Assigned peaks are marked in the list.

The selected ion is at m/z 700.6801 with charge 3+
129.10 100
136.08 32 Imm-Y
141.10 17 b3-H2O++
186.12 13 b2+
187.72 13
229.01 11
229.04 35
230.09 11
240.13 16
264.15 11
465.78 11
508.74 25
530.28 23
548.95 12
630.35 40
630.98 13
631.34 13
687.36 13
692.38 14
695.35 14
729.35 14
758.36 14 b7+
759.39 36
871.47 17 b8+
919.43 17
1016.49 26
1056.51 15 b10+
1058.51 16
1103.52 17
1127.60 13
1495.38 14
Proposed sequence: KGLNTDELGQKEEAKNYY
Posterior probability: 0.60
Competing matches: none close

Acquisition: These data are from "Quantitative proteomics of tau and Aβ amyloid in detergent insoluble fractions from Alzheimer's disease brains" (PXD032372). Sample source (organism): Homo sapiens. Recorded for this sample: material: frontal cortex; clinical group: Alzheimer's disease. Cleaved with Lys-N. Run on Orbitrap Eclipse, fragmented with HCD.